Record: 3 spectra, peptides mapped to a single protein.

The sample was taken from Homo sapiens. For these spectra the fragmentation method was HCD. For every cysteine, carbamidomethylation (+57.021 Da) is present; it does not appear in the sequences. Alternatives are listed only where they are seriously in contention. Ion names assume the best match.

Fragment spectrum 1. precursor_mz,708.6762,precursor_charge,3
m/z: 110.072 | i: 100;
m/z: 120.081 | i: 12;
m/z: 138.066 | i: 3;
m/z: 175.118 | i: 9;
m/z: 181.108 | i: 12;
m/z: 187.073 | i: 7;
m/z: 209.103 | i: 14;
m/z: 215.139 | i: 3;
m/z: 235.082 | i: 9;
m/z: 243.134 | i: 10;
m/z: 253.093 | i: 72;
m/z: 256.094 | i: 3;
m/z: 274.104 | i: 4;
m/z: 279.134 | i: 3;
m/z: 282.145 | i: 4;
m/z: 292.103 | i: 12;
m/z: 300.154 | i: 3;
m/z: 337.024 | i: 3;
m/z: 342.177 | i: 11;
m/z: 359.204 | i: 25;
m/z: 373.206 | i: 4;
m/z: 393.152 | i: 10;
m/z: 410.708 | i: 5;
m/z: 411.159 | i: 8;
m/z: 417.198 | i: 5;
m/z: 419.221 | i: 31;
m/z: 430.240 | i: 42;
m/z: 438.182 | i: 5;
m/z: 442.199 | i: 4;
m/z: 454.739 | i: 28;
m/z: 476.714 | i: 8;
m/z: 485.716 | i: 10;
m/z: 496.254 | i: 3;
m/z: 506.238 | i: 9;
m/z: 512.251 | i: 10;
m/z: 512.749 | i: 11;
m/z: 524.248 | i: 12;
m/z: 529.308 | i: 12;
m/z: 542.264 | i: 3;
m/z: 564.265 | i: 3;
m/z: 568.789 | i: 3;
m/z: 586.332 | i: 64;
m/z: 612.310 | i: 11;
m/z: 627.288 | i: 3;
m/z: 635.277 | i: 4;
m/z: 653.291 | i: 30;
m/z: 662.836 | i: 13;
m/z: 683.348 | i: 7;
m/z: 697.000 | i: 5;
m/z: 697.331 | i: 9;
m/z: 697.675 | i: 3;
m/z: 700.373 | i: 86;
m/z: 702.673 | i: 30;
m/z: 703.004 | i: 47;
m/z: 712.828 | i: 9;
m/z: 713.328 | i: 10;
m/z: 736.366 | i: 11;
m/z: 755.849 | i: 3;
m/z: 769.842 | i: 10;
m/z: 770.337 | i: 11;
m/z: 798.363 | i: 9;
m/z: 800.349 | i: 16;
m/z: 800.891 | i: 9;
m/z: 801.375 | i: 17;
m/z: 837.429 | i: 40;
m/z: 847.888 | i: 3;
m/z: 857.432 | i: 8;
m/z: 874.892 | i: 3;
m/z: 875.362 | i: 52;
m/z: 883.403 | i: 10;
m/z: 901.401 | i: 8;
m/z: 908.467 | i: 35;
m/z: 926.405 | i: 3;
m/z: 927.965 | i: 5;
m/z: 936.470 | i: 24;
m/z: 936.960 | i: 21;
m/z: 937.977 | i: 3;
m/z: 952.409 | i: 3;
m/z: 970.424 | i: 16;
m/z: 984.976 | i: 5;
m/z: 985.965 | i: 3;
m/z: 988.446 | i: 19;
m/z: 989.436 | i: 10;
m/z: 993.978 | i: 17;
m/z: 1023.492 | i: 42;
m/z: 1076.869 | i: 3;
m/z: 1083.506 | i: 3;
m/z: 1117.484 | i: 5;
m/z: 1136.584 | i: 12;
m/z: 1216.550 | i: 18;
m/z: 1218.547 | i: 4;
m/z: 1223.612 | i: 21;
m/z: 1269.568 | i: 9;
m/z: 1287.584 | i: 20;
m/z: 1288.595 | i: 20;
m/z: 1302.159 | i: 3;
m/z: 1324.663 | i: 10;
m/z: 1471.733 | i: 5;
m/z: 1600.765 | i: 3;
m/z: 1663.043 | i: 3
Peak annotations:
ion	m/z
y(1)	175.12
y(3)	359.20
y(4)	430.24
y(5)	529.31
y(6)	586.33
y(7)	700.37
y(8)	837.43
y(8)^2+	419.22
y(9)	908.47
y(9)^2+	454.74
y(10)	1023.49
y(10)^2+	512.25
y(11)	1136.58
y(11)^2+	568.79
y(12)	1223.61
y(12)^2+	612.31
y(13)	1324.66
y(13)^2+	662.84
y(14)	1471.73
y(14)^2+	736.37
y(15)	1600.77
y(15)^2+	800.89
y(16)^2+	857.43
y(18)^2+	936.47
y(19)^2+	993.98
b(2)	253.09
b(4)	411.16
b(5)	524.25
b(6)	653.29
b(7)	800.35
b(8)	901.40
b(9)	988.45
b(11)	1216.55
b(12)	1287.58
b(13)^2+	712.83
b(14)^2+	769.84
b(15)^2+	798.36
b(16)^2+	847.89
b(17)^2+	883.40
y(3)-17	342.18
y(7)-17	683.35
y(8)-17^2+	410.71
y(18)-17^2+	927.97
y(19)-18^2+	984.98
b(2)-18	235.08
b(3)-18	292.10
b(4)-18	393.15
b(5)-18	506.24
b(6)-18	635.28
b(8)-18^2+	442.20
b(9)-18	970.42
b(9)-18^2+	485.72
b(10)-18	1083.51
b(10)-18^2+	542.26
b(12)-18	1269.57
b(17)-17^2+	874.89
a(5)	496.25
parent-18^3+	702.67
parent-17^3+	703.00
AH-28 internal	181.11
DA internal	187.07
AH internal	209.10
TI internal	215.14
IE internal	243.13
DGT-18 internal	256.09
DGT internal	274.10
IDA internal	300.15
TSID internal	417.20
imm(H)	110.07
imm(F)	120.08
y(10)^2+ M+1	512.75
b(13)^2+ M+1	713.33
b(14)^2+ M+1	770.34
b(12) M+1	1288.60
Possible sequences:
#1 HDGTIEFTSIDAHNGVAPSR 99%

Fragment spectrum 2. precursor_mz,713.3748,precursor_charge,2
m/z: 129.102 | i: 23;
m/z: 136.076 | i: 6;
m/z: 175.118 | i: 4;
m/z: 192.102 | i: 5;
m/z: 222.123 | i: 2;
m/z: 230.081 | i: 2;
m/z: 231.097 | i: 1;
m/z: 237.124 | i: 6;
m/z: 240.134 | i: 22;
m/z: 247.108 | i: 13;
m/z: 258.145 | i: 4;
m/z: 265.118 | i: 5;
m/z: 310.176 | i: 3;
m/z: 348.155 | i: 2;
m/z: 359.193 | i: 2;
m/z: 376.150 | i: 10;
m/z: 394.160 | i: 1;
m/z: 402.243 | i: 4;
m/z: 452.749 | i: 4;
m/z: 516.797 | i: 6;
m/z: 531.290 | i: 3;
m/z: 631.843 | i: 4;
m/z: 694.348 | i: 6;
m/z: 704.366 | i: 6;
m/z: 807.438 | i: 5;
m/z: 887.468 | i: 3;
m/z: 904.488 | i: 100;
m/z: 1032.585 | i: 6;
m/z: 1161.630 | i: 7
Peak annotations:
ion	m/z
y(1)	175.12
y(3)	402.24
y(4)	531.29
y(5)	694.35
y(6)	807.44
y(7)	904.49
y(7)^2+	452.75
y(8)	1032.59
y(8)^2+	516.80
y(9)	1161.63
y(10)^2+	631.84
b(2)	265.12
b(3)	394.16
y(7)-17	887.47
b(2)-18	247.11
b(3)-18	376.15
a(2)	237.12
parent-18^2+	704.37
TE internal	231.10
EK-18 internal	240.13
EK internal	258.15
TEK internal	359.19
imm(Y)	136.08
Possible sequences:
#1 YTEKPLYENLR 99%

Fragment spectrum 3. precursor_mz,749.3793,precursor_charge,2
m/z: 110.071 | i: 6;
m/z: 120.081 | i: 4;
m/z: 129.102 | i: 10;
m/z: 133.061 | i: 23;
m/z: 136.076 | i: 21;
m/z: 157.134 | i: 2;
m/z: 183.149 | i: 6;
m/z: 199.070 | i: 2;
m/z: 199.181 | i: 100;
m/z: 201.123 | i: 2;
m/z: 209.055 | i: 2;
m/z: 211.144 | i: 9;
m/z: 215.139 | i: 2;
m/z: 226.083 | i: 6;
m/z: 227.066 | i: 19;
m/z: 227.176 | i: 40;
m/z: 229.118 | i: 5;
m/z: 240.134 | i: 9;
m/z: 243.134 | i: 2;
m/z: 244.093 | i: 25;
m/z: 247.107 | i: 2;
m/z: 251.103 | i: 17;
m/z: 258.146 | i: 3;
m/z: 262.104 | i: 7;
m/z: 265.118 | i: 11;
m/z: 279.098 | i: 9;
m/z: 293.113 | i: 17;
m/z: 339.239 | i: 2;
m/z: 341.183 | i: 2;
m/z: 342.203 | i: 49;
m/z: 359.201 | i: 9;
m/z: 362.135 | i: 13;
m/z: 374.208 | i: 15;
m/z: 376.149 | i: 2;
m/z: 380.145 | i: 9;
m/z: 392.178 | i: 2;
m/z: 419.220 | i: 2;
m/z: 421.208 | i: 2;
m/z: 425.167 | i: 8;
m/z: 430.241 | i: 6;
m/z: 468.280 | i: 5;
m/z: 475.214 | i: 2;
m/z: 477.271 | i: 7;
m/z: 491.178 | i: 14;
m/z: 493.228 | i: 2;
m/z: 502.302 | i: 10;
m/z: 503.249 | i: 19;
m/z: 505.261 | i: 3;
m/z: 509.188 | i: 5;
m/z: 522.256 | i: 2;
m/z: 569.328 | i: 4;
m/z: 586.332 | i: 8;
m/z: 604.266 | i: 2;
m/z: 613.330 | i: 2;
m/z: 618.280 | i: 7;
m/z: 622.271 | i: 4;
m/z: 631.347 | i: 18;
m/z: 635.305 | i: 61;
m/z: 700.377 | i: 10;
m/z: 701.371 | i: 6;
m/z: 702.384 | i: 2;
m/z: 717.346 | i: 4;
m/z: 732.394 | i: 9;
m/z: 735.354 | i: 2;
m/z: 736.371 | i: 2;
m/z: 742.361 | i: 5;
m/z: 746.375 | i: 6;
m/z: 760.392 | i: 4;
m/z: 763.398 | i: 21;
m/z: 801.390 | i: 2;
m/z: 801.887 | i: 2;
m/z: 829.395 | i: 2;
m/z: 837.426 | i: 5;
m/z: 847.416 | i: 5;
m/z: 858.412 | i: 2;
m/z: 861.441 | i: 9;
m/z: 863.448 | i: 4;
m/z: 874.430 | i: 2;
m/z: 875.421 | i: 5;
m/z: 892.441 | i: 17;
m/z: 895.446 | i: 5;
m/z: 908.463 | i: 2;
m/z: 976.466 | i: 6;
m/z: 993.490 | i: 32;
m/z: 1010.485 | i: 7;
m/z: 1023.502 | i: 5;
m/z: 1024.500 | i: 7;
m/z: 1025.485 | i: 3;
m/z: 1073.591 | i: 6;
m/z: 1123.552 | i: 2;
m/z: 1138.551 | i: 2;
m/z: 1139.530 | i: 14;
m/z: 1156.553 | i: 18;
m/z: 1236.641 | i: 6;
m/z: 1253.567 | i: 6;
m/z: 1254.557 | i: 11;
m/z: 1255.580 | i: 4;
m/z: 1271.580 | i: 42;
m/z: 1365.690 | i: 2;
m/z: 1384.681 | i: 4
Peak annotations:
ion	m/z
y(1)	133.06
y(2)	262.10
y(3)	425.17
y(5)	635.31
y(6)	763.40
y(7)	892.44
y(8)	993.49
y(9)	1156.55
y(10)	1271.58
b(2)	227.18
b(3)	342.20
b(4)	505.26
b(6)	735.35
b(7)	863.45
b(9)	1073.59
b(10)	1236.64
b(11)	1365.69
y(2)-18	244.09
y(5)-17	618.28
y(6)-17	746.38
y(7)-18	874.43
y(7)-17	875.42
y(8)-17	976.47
y(9)-18	1138.55
y(9)-17	1139.53
y(10)-18	1253.57
y(10)-17	1254.56
b(6)-18	717.35
a(2)	199.18
a(4)	477.27
PL-28 internal	183.15
LD-28 internal	201.12
PL internal	211.14
LD internal	229.12
EK-18 internal	240.13
YT-18 internal	247.11
DY-28 internal	251.10
EK internal	258.15
YT internal	265.12
DY internal	279.10
YE internal	293.11
KPL internal	339.24
DYT-18 internal	362.14
PLY internal	374.21
DYT internal	380.15
LDY internal	392.18
EKPL internal	468.28
LDYT internal	493.23
KPLY internal	502.30
PLYE internal	503.25
DYTE internal	509.19
YTEK internal	522.26
imm(Y)	136.08
Possible sequences:
#1 LLDYTEKPLYEN 99%

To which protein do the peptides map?
Serine/threonine-protein kinase VRK1 (VRK1, Q99986).

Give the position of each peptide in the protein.
HDGTIEFTSIDAHNGVAPSR (221-240), LLDYTEKPLYEN (308-319), YTEKPLYENLR (311-321).

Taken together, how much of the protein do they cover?
Covered: 34 of 396 residues = 9%.